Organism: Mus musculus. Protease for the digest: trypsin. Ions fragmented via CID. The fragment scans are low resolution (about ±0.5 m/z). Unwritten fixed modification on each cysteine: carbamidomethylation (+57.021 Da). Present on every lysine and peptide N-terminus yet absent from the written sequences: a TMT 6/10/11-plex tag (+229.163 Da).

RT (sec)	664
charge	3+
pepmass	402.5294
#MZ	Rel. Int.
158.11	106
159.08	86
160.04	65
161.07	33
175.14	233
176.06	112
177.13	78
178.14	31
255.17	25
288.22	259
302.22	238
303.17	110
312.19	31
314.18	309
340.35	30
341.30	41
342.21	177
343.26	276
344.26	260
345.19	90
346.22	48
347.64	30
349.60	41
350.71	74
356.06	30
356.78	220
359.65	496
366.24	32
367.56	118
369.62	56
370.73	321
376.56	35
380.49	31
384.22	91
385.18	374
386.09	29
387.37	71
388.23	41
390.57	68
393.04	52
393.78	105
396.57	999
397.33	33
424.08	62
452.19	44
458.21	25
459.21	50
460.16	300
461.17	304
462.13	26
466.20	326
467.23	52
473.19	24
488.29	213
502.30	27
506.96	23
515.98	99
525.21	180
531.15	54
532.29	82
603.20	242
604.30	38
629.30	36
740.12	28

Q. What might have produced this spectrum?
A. EEDHYQR, 99%

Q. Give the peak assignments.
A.
- 175.14: y1
- 303.17: y2
- 466.20: y3
- 302.22: y4^2
- 359.65: y5^2
- 488.29: b2
- 370.73: b4^2
- 452.19: b5^2
- 158.11: y1-NH3
- 460.16: a2
- 603.20: y4 or b3
- 396.57: precursor-H2O^3
- 467.23: y3 13C

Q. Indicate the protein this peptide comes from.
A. Rho-related BTB domain-containing protein 1 (Rhobtb1, Q9DAK3), residues 658 to 664 (shared; other genes: 2).

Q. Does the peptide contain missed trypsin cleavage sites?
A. None.

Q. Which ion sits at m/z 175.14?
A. It is y1 at m/z 175.14: the last residue (R), charge 1+.